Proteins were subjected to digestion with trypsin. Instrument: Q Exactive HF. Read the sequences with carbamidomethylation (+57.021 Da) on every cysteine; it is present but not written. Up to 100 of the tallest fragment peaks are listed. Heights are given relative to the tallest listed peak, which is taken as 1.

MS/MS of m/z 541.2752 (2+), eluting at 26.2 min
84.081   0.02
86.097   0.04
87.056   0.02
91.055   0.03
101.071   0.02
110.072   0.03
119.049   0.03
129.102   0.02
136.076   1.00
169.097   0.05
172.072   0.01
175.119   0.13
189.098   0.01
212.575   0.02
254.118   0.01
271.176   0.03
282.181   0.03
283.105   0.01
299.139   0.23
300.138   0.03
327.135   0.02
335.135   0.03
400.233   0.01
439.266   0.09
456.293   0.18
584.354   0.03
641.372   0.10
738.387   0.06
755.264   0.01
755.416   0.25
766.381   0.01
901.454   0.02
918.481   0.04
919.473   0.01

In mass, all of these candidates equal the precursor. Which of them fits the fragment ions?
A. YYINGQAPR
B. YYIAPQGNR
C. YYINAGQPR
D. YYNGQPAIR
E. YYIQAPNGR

D = YYNGQPAIR. Count the b and y ions that match: 4 for A, 4 for B, 5 for C, 7 for D and 4 for E.

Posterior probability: 99%
Matched peaks: 86.097 L/I immonium, 87.056 N immonium, 101.071 Q immonium, 136.076 Y immonium, 169.097 internal PA, 172.072 internal NG, 175.119 y1, 271.176 y2-NH3, 282.181 internal PAI, 299.139 a2, 327.135 b2, 335.135 internal YNG, 439.266 y4-NH3, 456.293 y4, 584.354 y5, 641.372 y6, 738.387 y7-NH3, 755.416 y7, 901.454 y8-NH3, 918.481 y8